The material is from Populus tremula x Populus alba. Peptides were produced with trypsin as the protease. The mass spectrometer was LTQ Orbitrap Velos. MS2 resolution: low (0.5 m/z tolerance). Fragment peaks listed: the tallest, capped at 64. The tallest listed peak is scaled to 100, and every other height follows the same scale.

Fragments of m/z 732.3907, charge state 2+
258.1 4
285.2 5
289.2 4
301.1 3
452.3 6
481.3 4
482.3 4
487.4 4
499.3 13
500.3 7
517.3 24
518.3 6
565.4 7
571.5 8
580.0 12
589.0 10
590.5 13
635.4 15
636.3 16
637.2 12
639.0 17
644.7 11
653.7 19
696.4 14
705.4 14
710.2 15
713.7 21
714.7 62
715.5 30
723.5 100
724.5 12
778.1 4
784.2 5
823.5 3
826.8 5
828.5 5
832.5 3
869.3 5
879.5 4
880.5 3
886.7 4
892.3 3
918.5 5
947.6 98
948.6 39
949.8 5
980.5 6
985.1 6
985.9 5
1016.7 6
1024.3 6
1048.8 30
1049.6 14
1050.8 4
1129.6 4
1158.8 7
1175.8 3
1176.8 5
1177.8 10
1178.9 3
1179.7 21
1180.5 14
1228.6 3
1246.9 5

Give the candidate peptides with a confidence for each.
SAEQTPLTALYAAK
Match probability: 99%

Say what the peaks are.
289.2: y3
452.3: y4
565.4: y5
636.3: y6
947.6: y9
1048.8: y10
1176.8: y11
589.0: y11++
653.7: y12++
517.3: b5
828.5: b8
1175.8: b11
832.5: y8-H2O
580.0: y11-H2O++
499.3: b5-H2O
1228.6: b12-H2O
723.5: prec-H2O++
518.3: b5 isotope
948.6: y9 isotope
1049.6: y10 isotope

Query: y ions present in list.
y3, y4, y5, y6, y9, y10, y11 and y12.

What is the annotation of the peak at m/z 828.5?
The m/z 828.5 peak is b8, meaning the first 8 residues (SAEQTPLT), charge 1+.

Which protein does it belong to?
CASP-like protein (POPTR_015G074100v4, A0A2K1XJJ4, Populus trichocarpa), residues 234 to 247 (not unique: other genes encoding it, 4).

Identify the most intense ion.
m/z 723.5 is due to prec-H2O++, that is, the whole peptide after loss of water.